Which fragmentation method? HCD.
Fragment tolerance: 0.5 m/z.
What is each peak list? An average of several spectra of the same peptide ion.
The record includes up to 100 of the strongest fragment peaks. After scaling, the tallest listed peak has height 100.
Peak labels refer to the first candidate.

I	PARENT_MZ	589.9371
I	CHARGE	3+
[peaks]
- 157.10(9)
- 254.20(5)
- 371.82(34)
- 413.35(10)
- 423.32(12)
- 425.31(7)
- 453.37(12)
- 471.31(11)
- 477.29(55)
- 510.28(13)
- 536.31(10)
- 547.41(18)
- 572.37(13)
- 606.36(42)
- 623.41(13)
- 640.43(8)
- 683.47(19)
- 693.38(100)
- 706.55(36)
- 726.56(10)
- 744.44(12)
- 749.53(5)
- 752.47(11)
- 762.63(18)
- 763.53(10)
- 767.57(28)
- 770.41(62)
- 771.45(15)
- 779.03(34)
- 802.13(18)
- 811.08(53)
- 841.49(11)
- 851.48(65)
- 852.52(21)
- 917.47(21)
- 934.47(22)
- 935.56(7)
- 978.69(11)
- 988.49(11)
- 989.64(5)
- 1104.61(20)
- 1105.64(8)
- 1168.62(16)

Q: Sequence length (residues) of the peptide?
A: 16 residues.

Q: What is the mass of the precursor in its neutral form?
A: 1766.789 Da, from (m/z − 1.00728) × 3.

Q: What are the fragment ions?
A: 477.29 y4; 606.36 y5 +E; 693.38 y6 +S; 851.48 y8 +AS; 1168.62 y11 +GIM[Oxidation]; 767.57 y14²⁺ +LDH; 811.08 y15²⁺ +S; 770.41 b7; 917.47 b8 +M[Oxidation]; 988.49 b9 +A; 157.10 y1-H2O; 547.41 y10-H2O²⁺; 802.13 y15-H2O²⁺; 752.47 b7-H2O; 572.37 a5; 771.45 b7 isotope; 852.52 y8 isotope; 989.64 b9 isotope

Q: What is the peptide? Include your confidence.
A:
  FSLDHGIM[Oxidation]ASSENSTR - 99%

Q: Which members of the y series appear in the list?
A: y4, y5, y6, y8, y11, y14 and y15.

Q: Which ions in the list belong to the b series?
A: b7, b8 and b9.